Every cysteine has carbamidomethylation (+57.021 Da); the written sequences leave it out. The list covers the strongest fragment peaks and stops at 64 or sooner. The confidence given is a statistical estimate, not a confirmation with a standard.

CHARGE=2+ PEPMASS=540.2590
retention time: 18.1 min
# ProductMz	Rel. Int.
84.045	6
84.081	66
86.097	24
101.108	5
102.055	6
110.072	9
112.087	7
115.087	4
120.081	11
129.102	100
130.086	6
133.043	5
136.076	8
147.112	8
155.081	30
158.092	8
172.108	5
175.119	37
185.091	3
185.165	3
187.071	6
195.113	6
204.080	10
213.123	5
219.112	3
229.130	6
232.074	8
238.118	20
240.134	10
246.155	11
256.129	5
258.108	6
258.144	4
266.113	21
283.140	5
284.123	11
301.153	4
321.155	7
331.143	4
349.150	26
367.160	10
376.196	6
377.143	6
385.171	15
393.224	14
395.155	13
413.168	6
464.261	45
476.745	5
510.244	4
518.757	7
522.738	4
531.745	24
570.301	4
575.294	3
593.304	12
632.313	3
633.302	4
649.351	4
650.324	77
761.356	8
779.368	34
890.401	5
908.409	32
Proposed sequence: (+43.01)-KEEGEAFAR [confident, 99%]
Elemental formula: C45H70N14O17 | Monoisotopic mass: 1078.5043 Da | Share of listed intensity explained: 54% | Organism: Homo sapiens | Stretches of unproven order: none
Annotated peaks:
- imm(E-H2O), 84.045
- imm(K-NH3), 84.081
- imm(K), 101.108
- imm(E), 102.055
- imm(R-NH3), 112.087
- imm(F), 120.081
- y1-NH3+, 158.092
- b1+, 172.108
- y1+, 175.119
- int EG, 187.071
- int AF, 219.112
- y2-NH3+, 229.130
- y2+, 246.155
- int GEA, 258.108
- b2-H2O+, 283.140
- b2-NH3+, 284.123
- b2+, 301.153
- y3-NH3+, 376.196
- y3+, 393.224
- b3-NH3+, 413.168
- y4+, 464.261
- prec-NH3++, 531.745
- y5-H2O+, 575.294
- y5+, 593.304
- y6-H2O+, 632.313
- y6-NH3+, 633.302
- y6+, 650.324
- y7-H2O+, 761.356
- y7+, 779.368
- y8-H2O+, 890.401
- y8+, 908.409

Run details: The sample was prepared from Homo sapiens. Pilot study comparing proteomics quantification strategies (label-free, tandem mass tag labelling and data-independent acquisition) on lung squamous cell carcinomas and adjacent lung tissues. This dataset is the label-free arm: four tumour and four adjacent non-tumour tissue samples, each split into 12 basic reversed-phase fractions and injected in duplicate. Conditions of this sample: material: lung tissue; clinical group: lung squamous cell carcinoma tumor; method: label-free LC-MS/MS, Q Exactive, basic reversed-phase fractionation; fraction: bRPLC fraction 07. Digestion protease: trypsin. The method of fragmentation was HCD.